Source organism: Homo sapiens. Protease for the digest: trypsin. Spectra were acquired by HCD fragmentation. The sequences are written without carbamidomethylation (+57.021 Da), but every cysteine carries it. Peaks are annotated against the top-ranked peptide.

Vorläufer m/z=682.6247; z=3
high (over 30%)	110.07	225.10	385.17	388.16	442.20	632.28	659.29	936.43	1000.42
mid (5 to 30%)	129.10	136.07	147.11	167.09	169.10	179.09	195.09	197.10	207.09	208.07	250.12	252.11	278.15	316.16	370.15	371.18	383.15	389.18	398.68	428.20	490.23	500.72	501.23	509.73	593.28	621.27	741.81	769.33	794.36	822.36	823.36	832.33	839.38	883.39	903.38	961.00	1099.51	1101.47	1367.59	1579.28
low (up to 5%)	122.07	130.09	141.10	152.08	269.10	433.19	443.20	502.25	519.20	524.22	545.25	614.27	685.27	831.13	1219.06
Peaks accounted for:
m/z 147.11: y1 +K
m/z 278.15: y2 +M
m/z 685.27: y5 +M[+15.9949]ME
m/z 832.33: y6 +F
m/z 903.38: y7 +A
m/z 1000.42: y8 +P
m/z 500.72: y8^2
m/z 225.10: b2 +SH
m/z 388.16: b3 +Y
m/z 632.28: b5 +LM
m/z 769.33: b6 +H
m/z 385.17: b6^2
m/z 883.39: b7 +N
m/z 442.20: b7^2
m/z 129.10: y1-18
m/z 130.09: y1-17
m/z 621.27: y5-64
m/z 936.43: y8-64
m/z 207.09: b2-18
m/z 370.15: b3-18
m/z 614.27: b5-18
m/z 433.19: b7-18^2
m/z 197.10: a2
m/z 141.10: int PA-28
m/z 169.10: int PA
m/z 252.11: int HN
m/z 269.10: int MH
m/z 316.16: int PAF
m/z 383.15: int MHN
m/z 545.25: int HYLM
m/z 110.07: imm(H)
m/z 136.07: imm(Y)
Candidates:
1. SHYLMHNYPAFM[+15.9949]MEMK, probability 0.50
2. SHYLMHNYPAFMM[+15.9949]EMK, probability 0.45
The peaks do not settle the modification site.
Protein: Retrotransposon-derived protein PEG10 (PEG10, Q86TG7); Residues: 140-155; Taxon: Homo sapiens; Neutral mass: 2044.852 Da